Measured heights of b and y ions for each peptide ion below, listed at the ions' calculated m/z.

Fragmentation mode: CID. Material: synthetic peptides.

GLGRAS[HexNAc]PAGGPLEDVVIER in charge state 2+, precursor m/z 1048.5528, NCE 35
  1481.72 = 100 "b14"
  615.38 = 91 "y5"
  1351.72 = 25 "y13"
  730.41 = 22 "y6"
  1366.70 = 20 "b13"
  1921.99 = 20 "b18"
  1183.63 = 11 "y11"
  963.50 = 9 "y17++"
  1126.61 = 9 "y10"
  1027.52 = 8 "b10"
  934.99 = 6 "y16++"
  970.50 = 6 "b9"
  1069.59 = 6 "y9"
  1712.87 = 6 "y15"
  455.27 = 5 "b5"
  516.31 = 5 "y4"
  859.45 = 5 "y7"
  913.47 = 5 "b8"
  1641.83 = 5 "y14"
  384.24 = 4 "b4"
  417.25 = 4 "y3"
  745.38 = 4 "b6"
  1237.65 = 4 "b12"
  676.36 = 3 "y13++"
  961.50 = 3 "b18++"
  1580.79 = 3 "b15"
  1679.86 = 3 "b16"
  741.37 = 2 "b14++"
  842.44 = 2 "b7"
  972.54 = 2 "y8"
  1254.67 = 2 "y12"
  1792.94 = 2 "b17"
  821.42 = 1 "y14++"
  896.98 = 1 "b17++"
  1020.04 = 1 "y18++"

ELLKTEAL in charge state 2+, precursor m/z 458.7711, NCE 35
  433.23 = 100 "y4"
  561.32 = 85 "y5"
  337.71 = 60 "y6++"
  203.14 = 47 "y2"
  674.41 = 34 "y6"
  393.22 = 30 "b7++"
  132.10 = 17 "y1"
  243.13 = 17 "b2"
  785.44 = 15 "b7"
  242.66 = 11 "b4++"
  332.18 = 6 "y3"
  356.22 = 4 "b3"
  394.25 = 4 "y7++"
  714.40 = 2 "b6"

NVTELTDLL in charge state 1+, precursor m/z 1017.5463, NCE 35
  886.45 = 100 "b8"
  773.37 = 27 "b7"
  557.29 = 10 "b5"
  658.34 = 7 "b6"
  804.43 = 5 "y7"
  574.34 = 3 "y5"
  703.39 = 3 "y6"
  444.21 = 2 "b4"

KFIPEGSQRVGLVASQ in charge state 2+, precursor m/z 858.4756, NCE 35
  1327.70 = 100 "y13"
  785.44 = 29 "b15++"
  664.35 = 21 "y13++"
  389.25 = 15 "b3"
  741.92 = 15 "b14++"
  1101.60 = 15 "y11"
  706.41 = 13 "b13++"
  720.89 = 11 "y14++"
  794.43 = 10 "y15++"
  1440.78 = 8 "y14"
  1142.63 = 6 "b10"
  615.35 = 5 "b5"
  829.49 = 5 "y8"
  656.87 = 4 "b12++"
  1043.56 = 4 "b9"
  1312.74 = 4 "b12"
  673.39 = 3 "y7"
  1044.58 = 3 "y10"
  1230.64 = 3 "y12"
  1587.85 = 3 "y15"
  615.83 = 2 "y12++"
  672.37 = 2 "b6"
  759.40 = 2 "b7"
  957.55 = 2 "y9"
  1411.81 = 2 "b13"
  276.17 = 1 "b2"
  305.15 = 1 "y3"
  887.46 = 1 "b8"
  1199.65 = 1 "b11"
  1482.84 = 1 "b14"

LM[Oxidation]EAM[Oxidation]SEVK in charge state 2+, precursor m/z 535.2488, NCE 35
  809.37 = 100 "y7"
  478.71 = 24 "y8++"
  680.33 = 22 "y6"
  261.13 = 11 "b2"
  609.29 = 8 "y5"
  246.18 = 7 "y2"
  390.17 = 7 "b3"
  462.26 = 7 "y4"
  824.32 = 7 "b7"
  923.38 = 6 "b8"
  956.41 = 4 "y8"
  461.21 = 3 "b4"
  608.24 = 2 "b5"

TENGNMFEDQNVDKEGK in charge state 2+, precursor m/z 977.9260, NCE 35
  862.88 = 100 "y15++"
  917.47 = 55 "y8"
  1308.61 = 55 "y11"
  1032.50 = 45 "y9"
  1161.54 = 41 "y10"
  1038.38 = 33 "b9"
  576.30 = 27 "y5"
  805.86 = 27 "y14++"
  461.27 = 26 "y4"
  1439.65 = 21 "y12"
  1494.58 = 21 "b13"
  789.41 = 20 "y7"
  777.35 = 14 "y13++"
  1751.72 = 14 "b15"
  1379.55 = 10 "b12"
  333.18 = 9 "y3"
  647.25 = 8 "b6"
  675.37 = 8 "y6"
  923.36 = 8 "b8"
  1622.68 = 6 "b14"
  794.31 = 5 "b7"
  1610.71 = 5 "y14"
  516.20 = 4 "b5"
  720.33 = 4 "y12++"
  1280.48 = 4 "b11"
  1553.69 = 4 "y13"
  876.36 = 3 "b15++"
  1166.44 = 3 "b10"
  811.84 = 2 "b14++"
  927.40 = 2 "y16++"
  1724.75 = 2 "y15"
  1808.74 = 2 "b16"
  345.14 = 1 "b3"
  654.81 = 1 "y11++"
  904.87 = 1 "b16++"

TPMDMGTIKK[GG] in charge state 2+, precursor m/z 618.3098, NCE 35
  567.79 = 100 "y9++"
  660.40 = 86 "y5"
  791.44 = 66 "y6"
  906.47 = 48 "y7"
  445.18 = 45 "b4"
  389.25 = 40 "y2"
  261.16 = 35 "y1"
  1037.51 = 29 "y8"
  576.22 = 25 "b5"
  603.38 = 25 "y4"
  519.26 = 24 "y8++"
  502.33 = 23 "y3"
  847.37 = 20 "b8"
  975.46 = 18 "b9"
  330.15 = 7 "b3"
  734.28 = 7 "b7"
  199.11 = 6 "b2"
  633.24 = 5 "b6"
  330.71 = 2 "y5++"
  396.23 = 2 "y6++"
  453.74 = 2 "y7++"
  1134.56 = 2 "y9"
  488.24 = 1 "b9++"

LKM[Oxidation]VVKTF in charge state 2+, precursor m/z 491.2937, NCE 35
  740.40 = 100 "y6"
  408.75 = 76 "b7++"
  715.45 = 52 "b6"
  242.19 = 43 "b2"
  267.13 = 39 "y2"
  587.36 = 38 "b5"
  395.23 = 33 "y3"
  434.75 = 31 "y7++"
  593.37 = 24 "y5"
  166.09 = 15 "y1"
  389.22 = 12 "b3"
  358.23 = 6 "b6++"
  816.50 = 6 "b7"
  370.70 = 3 "y6++"
  868.50 = 2 "y7"

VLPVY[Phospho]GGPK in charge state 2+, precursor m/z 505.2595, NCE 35
  399.18 = 100 "y7++"
  797.36 = 35 "y7"
  213.16 = 9 "b2"
  455.73 = 1 "y8++"
  601.24 = 1 "y5"

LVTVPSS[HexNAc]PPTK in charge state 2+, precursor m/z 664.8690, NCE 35
  916.46 = 100 "y7"
  413.28 = 18 "b4"
  1116.58 = 14 "y9"
  558.79 = 13 "y9++"
  458.73 = 11 "y7++"
  1015.53 = 9 "y8"
  314.21 = 8 "b3"
  213.16 = 5 "b2"
  508.27 = 4 "y8++"
  442.27 = 3 "y4"
  819.41 = 1 "y6"